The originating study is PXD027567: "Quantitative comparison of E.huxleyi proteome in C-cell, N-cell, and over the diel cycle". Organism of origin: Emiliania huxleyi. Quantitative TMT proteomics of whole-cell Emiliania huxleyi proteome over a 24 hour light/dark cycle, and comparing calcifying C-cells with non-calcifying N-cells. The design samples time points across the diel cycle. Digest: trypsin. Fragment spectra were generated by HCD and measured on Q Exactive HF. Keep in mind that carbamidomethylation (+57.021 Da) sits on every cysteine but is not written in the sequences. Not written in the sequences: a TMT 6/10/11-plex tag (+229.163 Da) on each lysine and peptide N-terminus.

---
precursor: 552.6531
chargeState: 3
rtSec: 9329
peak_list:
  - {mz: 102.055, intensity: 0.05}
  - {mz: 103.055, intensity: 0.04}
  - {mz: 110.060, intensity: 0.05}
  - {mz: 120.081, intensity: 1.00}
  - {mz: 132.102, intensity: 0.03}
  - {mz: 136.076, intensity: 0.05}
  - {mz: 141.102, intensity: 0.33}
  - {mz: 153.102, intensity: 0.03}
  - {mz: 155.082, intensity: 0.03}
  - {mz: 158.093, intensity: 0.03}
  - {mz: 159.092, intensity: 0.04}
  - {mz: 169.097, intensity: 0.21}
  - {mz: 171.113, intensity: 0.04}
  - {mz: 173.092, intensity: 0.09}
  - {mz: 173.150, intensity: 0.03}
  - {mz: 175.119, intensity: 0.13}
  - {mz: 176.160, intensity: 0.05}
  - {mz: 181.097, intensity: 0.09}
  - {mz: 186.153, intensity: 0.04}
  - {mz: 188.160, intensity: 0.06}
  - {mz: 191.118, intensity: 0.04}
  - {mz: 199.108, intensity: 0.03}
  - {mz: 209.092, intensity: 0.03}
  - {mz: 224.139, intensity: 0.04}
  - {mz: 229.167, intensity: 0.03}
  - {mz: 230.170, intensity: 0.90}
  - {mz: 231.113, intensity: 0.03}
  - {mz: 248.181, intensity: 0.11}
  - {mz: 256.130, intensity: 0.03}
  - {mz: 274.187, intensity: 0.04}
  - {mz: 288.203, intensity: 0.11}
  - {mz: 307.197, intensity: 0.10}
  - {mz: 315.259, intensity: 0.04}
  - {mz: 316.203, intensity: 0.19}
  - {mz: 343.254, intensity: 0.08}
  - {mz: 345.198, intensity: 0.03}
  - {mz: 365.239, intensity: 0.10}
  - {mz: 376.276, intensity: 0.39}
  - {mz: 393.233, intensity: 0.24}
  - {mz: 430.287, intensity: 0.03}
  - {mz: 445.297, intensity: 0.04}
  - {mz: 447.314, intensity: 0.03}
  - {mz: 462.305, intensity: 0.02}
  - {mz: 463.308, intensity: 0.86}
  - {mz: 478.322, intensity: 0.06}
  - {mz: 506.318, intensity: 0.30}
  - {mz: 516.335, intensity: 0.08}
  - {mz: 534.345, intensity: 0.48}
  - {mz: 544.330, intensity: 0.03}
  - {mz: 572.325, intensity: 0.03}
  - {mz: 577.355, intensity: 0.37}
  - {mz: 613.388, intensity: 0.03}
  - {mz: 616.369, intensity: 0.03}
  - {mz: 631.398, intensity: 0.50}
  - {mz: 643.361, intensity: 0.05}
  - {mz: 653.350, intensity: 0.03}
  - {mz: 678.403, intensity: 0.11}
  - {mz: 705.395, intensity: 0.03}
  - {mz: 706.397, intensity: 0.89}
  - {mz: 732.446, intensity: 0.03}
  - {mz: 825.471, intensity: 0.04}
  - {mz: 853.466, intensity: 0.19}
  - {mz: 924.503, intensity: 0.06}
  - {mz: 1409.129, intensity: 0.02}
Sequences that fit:
* YLAEFATPASK: 0.99
PTMs: only the fixed ones; Formula: C72[13C]8H124N14[15N]2O21; Theoretical neutral mass: 1654.9336 Da; Mass error: +2.3 ppm; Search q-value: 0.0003; Precursor neutral mass: 1654.937 Da
Explained peaks: y1 376.28, y2 463.31, y3 534.35, y4 631.40, y4++ 316.20, y5 732.45, b1 393.23, b2 506.32, b3 577.36, b4 706.40, b5 853.47, b6 924.50, y2-H2O 445.30, y3-H2O 516.34, y4-H2O 613.39, y4-H2O++ 307.20, a1 365.24, a2 478.32, a4 678.40, a5 825.47, internal PA-CO 141.10, internal AT-H2O 155.08, internal PA 169.10, internal TP-CO 171.11, internal AT 173.09, internal TP-H2O 181.10, internal TP 199.11, internal PAS 256.13, imm(E) 102.06, imm(F) 120.08, imm(Y) 136.08, cleaved tag 230.17